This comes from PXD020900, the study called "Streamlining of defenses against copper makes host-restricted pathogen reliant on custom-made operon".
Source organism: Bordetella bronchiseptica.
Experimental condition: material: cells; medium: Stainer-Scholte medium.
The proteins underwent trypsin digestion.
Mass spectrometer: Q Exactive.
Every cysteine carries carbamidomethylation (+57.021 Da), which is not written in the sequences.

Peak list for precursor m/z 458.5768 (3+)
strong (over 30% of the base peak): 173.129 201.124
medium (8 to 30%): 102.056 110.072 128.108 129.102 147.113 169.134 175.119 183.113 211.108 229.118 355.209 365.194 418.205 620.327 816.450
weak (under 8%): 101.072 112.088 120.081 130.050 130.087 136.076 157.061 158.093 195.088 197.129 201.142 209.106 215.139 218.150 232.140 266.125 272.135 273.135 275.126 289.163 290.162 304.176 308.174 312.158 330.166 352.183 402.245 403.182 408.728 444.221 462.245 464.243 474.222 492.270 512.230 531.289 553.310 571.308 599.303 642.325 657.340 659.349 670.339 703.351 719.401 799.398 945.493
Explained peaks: y(1) (147.113), y(2) (218.150), y(3) (355.209), y(4) (492.270), y(6) (620.327), y(7) (719.401), y(8) (816.450), y(8)++ (408.728), y(9) (945.493), b(2) (201.124), b(3) (330.166), y(1)-H2O (129.102), y(1)-NH3 (130.087), y(9)-H2O++ (464.243), b(2)-H2O (183.113), b(3)-H2O (312.158), a(2) (173.129), int(PV-CO) (169.134), int(PV) (197.129), int(EV-H2O) (211.108), int(EV) (229.118), int(GAH) (266.125), int(HH) (275.126), int(GAHH) (403.182), int(PVGAH) (462.245), int(PVGAHH) (599.303), immonium E (102.056), immonium H (110.072)
Interpretation: SIEVEPVGAHHAK 99%
PTMs: none
Chemical formula: C60H96N18O19
Calculated monoisotopic mass: 1372.7099 Da
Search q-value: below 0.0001
Precursor neutral mass: 1372.709 Da
Stretches of unproven order: S1-I2, G8-A9
Likely co-fragmented peptide: HGLGM(ox)SDQIENR (3+, m/z 458.21): y(1) (175.119), b(2) (195.088), y(2) (289.163), b(3) (308.174), b(4) (365.194), y(3) (418.205), b(5) (512.230), y(4) (531.289), y(5) (659.349)